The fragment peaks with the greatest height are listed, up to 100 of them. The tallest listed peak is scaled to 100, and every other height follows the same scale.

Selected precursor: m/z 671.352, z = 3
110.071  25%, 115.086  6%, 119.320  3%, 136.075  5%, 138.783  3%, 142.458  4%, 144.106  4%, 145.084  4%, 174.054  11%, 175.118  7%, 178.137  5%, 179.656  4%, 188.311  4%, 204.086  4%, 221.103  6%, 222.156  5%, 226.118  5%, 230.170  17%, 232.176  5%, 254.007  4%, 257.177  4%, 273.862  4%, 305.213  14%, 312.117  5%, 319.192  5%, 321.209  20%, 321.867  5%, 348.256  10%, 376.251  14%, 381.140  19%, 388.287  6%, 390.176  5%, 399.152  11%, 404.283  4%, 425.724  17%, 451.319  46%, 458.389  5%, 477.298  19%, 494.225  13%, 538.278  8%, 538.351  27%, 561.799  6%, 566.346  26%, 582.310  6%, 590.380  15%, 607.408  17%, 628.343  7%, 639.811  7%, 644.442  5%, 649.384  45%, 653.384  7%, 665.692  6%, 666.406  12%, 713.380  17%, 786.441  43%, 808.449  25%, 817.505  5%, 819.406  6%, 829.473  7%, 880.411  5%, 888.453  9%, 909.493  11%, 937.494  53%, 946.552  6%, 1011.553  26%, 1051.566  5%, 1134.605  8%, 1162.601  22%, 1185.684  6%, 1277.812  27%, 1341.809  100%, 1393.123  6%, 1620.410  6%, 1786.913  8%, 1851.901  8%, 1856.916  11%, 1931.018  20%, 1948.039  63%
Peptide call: (+304.21)-ATIW(+31.99)EPQHM(+15.99)DK(+304.21)
How sure: probable
Lower-ranked matches: none in contention
Formula: C76[13C]14H140N18[15N]4O27S
Theoretical neutral mass: 2011.0330 Da
Matched intensity: 42%
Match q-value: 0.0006
Taxon: Mus musculus
Order not shown by the fragments: P6-Q7
Explained peaks: 937.494 b5, 451.319 y1, 649.384 y3-64, 786.441 y4-64, 566.346 y2, 1011.553 y6-64, 110.071 immonium H, 808.449 b4, 1162.601 b7, 477.298 b2, 425.724 y4^2, 713.380 y3, 590.380 b3, 376.251 b1, 305.213 whole tag, 909.493 a5, 348.256 a1, 538.278 y6^2, 1134.605 a7

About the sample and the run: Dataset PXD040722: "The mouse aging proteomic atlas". The biological material was derived from Mus musculus. Experimental condition: strain: C57BL/6J; genotype: wild type; mixed in run: ages 6, 15, 24 and 30 months. Enzymatic digestion was performed using trypsin. The instrument used was Orbitrap Fusion Lumos.